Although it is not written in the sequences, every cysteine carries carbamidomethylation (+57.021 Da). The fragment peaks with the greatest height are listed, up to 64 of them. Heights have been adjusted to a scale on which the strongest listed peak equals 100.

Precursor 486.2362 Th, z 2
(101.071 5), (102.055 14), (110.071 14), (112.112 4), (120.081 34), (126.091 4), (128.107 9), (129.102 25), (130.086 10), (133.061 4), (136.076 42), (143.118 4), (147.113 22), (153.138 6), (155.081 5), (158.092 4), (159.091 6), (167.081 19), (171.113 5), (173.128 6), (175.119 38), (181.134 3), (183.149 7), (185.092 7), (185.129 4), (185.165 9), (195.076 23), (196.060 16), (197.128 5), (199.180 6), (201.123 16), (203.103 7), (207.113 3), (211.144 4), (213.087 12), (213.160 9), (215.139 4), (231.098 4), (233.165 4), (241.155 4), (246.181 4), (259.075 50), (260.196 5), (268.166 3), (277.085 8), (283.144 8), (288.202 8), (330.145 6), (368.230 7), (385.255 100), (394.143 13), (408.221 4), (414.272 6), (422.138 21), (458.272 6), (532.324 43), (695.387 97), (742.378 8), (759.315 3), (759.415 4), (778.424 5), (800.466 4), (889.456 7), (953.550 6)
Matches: {"EM(ox)YFPIR": "50%", "EM(ox)YFPLR": "50%"}
The sequence fits with Ile and with Leu.
Labelled peaks for the first candidate: y3 (385.255) | y5 (695.387) | b2-H2O (259.075) | y4 (532.324) | imm. Y (136.076) | y1 (175.119) | imm. F (120.081) | b3-H2O (422.138) | a1 (102.055) | b2-CH4SO (213.087) | b2 (277.085) | y2 (288.202) | y3-NH3 (368.230) | internal PI-CO (183.149) | y6-CH4SO (778.424) | y1-NH3 (158.092) | internal PI (211.144)

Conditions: The biological material was derived from Nicotiana benthamiana. The sample: material: leaf nuclear fractions and isolated Cajal bodies; extract: fluorescence-activated sorted nuclei and particles, crosslink reversed; method: label-free, Orbitrap Exploris 480, top20 HCD; pooled peak list. The protease used was trypsin. Where isotope peaks gave a fragment's charge, it was converted to its singly charged m/z.